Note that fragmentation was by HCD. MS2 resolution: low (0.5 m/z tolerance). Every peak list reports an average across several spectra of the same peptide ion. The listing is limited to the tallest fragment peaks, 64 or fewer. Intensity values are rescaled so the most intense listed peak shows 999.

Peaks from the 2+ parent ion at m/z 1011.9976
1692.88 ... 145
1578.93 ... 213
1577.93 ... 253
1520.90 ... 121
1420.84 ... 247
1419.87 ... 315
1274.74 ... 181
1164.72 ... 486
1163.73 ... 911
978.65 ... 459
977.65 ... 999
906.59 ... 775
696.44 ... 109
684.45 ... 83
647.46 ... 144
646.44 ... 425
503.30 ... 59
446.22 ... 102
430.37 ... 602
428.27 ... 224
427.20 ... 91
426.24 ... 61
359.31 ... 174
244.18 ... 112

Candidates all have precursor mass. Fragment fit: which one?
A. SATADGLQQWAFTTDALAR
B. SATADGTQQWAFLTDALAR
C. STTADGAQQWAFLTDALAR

Answer: B (SATADGTQQWAFLTDALAR).

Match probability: 0.99
Annotated peaks:
* 359.31 = y3
* 428.27 = b5-H2O
* 430.37 = y4
* 446.22 = b5
* 503.30 = b6
* 646.44 = y6
* 647.46 = y6 isotope
* 906.59 = y8
* 977.65 = y9
* 978.65 = y9 isotope
* 1163.73 = y10
* 1164.72 = y10 isotope
* 1274.74 = y11-NH3
* 1419.87 = y12
* 1420.84 = y12 isotope
* 1520.90 = y13
* 1577.93 = y14
* 1578.93 = y14 isotope
* 1692.88 = y15